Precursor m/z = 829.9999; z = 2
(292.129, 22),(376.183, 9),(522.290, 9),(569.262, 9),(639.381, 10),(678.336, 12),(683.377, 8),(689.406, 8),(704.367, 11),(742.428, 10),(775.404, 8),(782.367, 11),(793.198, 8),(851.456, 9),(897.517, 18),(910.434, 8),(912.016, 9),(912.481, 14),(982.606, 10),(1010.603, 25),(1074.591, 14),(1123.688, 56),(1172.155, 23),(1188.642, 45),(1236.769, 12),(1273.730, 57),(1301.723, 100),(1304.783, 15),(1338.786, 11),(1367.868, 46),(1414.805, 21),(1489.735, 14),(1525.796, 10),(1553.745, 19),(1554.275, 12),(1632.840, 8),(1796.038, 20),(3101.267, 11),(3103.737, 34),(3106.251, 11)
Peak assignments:
m/z 1367.868: y13+
m/z 292.129: b2+ +YQ
m/z 1074.591: b9+
m/z 1188.642: b11+ +GG
m/z 1301.723: b12+ +I
m/z 1414.805: b13+ +I
m/z 1273.730: a12+
Putative peptide: YQPFKPLSIGGIIIL
Estimated probability: 80%
Neutral mass: 1657.985 Da

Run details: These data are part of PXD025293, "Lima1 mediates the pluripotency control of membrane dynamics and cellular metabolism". This one is from Mus musculus. Recorded for this sample: treatment: proximity-dependent biotinylation of Lima1 interactors; extract: anti-biotin antibody enrichment of biotinylated peptides. Proteins were cut into peptides with trypsin. Spectra were acquired on timsTOF Pro. The software merged each recognised isotope cluster into one peak at charge 1.